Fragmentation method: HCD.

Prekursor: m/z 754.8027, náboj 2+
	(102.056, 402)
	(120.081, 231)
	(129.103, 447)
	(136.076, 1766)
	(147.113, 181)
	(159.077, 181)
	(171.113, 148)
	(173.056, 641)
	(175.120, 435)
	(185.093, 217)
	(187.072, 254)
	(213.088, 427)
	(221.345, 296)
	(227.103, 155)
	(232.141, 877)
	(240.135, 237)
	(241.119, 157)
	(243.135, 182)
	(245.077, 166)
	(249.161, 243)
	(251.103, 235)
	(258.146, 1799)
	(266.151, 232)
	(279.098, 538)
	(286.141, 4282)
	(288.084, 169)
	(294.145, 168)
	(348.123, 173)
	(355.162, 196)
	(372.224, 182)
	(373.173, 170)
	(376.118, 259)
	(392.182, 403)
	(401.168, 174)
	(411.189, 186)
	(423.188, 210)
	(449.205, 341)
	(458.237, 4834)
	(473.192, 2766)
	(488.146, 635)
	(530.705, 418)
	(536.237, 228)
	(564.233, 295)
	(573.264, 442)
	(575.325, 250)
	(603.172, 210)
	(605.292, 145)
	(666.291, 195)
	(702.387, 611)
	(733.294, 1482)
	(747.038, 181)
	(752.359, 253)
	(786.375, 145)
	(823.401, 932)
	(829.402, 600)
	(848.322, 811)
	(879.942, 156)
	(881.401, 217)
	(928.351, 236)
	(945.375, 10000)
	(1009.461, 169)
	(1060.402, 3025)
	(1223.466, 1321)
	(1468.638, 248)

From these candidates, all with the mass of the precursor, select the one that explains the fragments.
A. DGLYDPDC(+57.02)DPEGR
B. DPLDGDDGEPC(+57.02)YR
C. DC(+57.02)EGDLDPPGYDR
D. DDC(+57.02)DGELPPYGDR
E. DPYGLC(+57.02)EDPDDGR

The peptide is DGLYDPDC(+57.02)DPEGR (A).

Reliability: very high, 99%
Peaks accounted for: imm E 102.056, imm Y 136.076, int. EG-CO 159.077, int. GL 171.113, b2 173.056, y1 175.120, int. DP-CO 185.093, int. EG 187.072, int. DP 213.088, int. PE 227.103, y2 232.141, int. YD-CO 251.103, a3 258.146, int. YD 279.098, b3 286.141, int. LYD 392.182, b4 449.205, y4 458.237, y8++ 473.192, int. DPDC(+57.02) 488.146, y9++ 530.705, a5 536.237, b5 564.233, y5 573.264, y6 733.294, y7 848.322, y8-NH3 928.351, y8 945.375, y9 1060.402, y10 1223.466